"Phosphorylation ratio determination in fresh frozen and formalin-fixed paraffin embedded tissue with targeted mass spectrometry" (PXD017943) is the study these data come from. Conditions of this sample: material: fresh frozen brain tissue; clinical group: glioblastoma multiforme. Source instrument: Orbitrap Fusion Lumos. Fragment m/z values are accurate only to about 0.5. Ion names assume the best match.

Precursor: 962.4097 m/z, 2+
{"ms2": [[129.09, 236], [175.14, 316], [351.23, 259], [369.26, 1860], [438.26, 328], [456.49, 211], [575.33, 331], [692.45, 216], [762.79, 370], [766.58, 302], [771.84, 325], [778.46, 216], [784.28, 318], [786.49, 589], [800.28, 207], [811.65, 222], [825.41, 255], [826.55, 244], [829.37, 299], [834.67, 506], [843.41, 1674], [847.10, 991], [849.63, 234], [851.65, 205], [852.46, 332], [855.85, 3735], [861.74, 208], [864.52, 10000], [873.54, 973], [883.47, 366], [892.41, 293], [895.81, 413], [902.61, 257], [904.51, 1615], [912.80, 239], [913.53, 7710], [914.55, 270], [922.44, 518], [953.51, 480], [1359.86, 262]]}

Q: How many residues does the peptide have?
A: Length: 15 residues.

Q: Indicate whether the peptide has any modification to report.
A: Yes. To be listed: phosphorylation on S8 and phosphorylation on S12.

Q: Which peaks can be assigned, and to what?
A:
175.14 y1
369.26 y3
351.23 y3-18
438.26 y4-98
575.33 y5-98
784.28 y6-18
913.53 parent-98^2
953.51 parent-18^2

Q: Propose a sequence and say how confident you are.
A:
1. EGDVLRRS[+79.9663]EEHS[+79.9663]PPR 99%